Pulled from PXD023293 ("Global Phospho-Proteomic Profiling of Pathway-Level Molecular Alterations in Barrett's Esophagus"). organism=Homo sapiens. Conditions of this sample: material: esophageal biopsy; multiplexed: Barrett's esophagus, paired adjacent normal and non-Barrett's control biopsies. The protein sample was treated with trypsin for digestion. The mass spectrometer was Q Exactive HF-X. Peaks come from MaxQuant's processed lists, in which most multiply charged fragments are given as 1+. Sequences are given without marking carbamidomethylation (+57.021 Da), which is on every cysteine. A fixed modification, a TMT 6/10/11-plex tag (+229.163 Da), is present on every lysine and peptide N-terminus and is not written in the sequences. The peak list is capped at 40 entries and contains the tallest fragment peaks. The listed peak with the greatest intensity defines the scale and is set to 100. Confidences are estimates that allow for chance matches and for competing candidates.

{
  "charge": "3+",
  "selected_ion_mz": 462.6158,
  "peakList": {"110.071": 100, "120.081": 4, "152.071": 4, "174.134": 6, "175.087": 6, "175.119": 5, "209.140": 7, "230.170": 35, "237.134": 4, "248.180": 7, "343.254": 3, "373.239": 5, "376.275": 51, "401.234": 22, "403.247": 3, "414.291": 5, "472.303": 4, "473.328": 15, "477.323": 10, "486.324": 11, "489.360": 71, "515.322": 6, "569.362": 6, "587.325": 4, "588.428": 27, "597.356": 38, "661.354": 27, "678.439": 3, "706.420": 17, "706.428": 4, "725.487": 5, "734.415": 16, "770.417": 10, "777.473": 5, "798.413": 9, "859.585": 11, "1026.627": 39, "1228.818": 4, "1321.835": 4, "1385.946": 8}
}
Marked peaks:
y1 +K 376.275
y2 +L 489.360
y3 +V 588.428
y4 +H 725.487
b2 +GN 401.234
b4 +LM(ox) 661.354
b5 +H 798.413
b4-CH4SO 597.356
b5-CH4SO 734.415
a2 373.239
a3 486.324
a5 770.417
HV-CO internal 209.140
HV internal 237.134
imm. H 110.071
whole tag 230.170
Suggested sequence: GNLM(ox)HVLK
Estimated confidence: 0.99
Precursor error: -0.8 ppm | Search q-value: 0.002 | Protein: Receptor-interacting serine/threonine-protein kinase 1 (RIPK1, Q13546) | Protein positions: 98-105 | Taxon: Homo sapiens | Neutral mass: 1384.826 Da